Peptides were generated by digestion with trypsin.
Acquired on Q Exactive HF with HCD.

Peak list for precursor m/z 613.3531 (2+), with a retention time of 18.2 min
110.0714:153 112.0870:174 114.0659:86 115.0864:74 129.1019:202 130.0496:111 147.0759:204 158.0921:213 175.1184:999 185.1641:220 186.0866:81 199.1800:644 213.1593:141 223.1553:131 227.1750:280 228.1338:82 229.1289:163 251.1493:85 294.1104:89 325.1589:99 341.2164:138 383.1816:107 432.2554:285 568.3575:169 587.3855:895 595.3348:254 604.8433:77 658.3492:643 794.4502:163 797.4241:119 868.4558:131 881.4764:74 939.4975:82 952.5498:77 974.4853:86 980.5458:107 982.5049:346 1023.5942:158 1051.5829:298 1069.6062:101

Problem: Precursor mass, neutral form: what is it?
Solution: 1224.692 Da [(m/z − 1.00728) × 2].

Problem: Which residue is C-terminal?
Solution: Arginine (R)

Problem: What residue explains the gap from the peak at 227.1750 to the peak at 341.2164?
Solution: Gap 114.0414: asparagine (N), residue mass 114.0429.

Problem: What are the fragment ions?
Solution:
  175.1184 y1
  432.2554 y4
  658.3492 y6
  227.1750 b2
  341.2164 b3
  568.3575 b5
  794.4502 b7
  881.4764 b8
  980.5458 b9
  1051.5829 b10
  158.0921 y1-NH3
  229.1289 y2-NH3
  797.4241 y7-NH3
  868.4558 y8-NH3
  982.5049 y9-NH3
  199.1800 a2
  952.5498 a9
  1023.5942 a10
  604.8433 parent-NH3++
  186.0866 internal NA
  228.1338 internal LN
  112.0870 immonium R-NH3

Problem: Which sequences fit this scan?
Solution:
1) LLNARPESVAR, 99%

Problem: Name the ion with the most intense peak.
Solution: Ion: y1. m/z: 175.1184. Corresponds to the last residue (R), charge 1+.